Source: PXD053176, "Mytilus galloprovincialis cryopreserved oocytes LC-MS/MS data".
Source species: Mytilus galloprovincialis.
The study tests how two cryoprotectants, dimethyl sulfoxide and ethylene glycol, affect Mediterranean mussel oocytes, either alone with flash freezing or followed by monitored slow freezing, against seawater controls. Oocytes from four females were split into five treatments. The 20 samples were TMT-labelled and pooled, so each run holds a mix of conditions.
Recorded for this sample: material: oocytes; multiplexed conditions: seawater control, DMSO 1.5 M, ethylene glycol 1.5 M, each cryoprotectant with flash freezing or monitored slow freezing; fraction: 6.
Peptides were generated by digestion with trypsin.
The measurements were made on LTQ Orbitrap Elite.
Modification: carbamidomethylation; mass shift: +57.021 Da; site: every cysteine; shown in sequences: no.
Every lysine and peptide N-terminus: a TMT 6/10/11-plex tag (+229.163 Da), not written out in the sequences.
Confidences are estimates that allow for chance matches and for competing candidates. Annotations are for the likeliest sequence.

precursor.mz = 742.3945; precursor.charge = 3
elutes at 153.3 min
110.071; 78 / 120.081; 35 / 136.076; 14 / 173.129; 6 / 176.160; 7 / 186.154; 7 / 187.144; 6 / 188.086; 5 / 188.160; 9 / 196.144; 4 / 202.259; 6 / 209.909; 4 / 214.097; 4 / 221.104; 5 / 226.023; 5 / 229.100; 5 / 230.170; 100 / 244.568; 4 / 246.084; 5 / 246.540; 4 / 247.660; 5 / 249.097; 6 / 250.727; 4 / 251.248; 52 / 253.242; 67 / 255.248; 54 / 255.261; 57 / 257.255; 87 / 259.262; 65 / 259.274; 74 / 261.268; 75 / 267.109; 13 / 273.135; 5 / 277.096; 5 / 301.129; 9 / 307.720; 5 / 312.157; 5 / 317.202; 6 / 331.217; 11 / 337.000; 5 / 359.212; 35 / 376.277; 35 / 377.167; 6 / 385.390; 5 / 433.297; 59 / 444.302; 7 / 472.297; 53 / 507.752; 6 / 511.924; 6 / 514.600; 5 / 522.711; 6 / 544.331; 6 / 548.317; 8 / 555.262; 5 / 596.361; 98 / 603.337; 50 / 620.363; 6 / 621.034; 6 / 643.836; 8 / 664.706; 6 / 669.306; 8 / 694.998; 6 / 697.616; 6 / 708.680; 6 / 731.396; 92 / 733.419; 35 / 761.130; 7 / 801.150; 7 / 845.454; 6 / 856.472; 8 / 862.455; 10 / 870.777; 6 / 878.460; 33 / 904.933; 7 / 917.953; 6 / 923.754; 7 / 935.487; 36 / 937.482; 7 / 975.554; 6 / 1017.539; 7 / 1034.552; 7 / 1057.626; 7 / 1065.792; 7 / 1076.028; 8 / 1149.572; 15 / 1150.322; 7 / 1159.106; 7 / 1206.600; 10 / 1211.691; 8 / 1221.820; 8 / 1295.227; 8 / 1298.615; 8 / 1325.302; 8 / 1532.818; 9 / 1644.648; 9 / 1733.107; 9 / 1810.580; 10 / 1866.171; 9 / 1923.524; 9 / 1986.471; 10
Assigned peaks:
* 376.28 = y1 +K
* 433.30 = y2 +G
* 596.36 = y3 +Y
* 733.42 = y4 +H
* 862.46 = y5 +E
* 975.55 = y6 +I
* 359.21 = b1 +E
* 472.30 = b2 +L
* 603.34 = b3 +M
* 731.40 = b4 +Q
* 878.46 = b5 +F
* 935.49 = b6 +G
* 1034.55 = b7 +V
* 1149.57 = b8 +D
* 331.22 = a1
* 444.30 = a2
* 110.07 = immonium H
* 120.08 = immonium F
* 136.08 = immonium Y
* 230.17 = whole tag
Possible peptides:
1. ELMQFGVDTIEHYGK (confidence 99%)
Modified residues: only the fixed ones
Elemental formula: C95[13C]8H159N21[15N]2O29S
Theoretical neutral mass: 2224.1604 Da
Matched intensity: 45%
Bonds covered: 14 of 14
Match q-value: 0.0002
Source protein: VWFD domain-containing protein (MGAL_10B075027, A0A8B6DL53)
Residues: 627-641
Protein's organism: Mytilus galloprovincialis
Observed mass: 2224.162 Da
Stretches of unproven order: none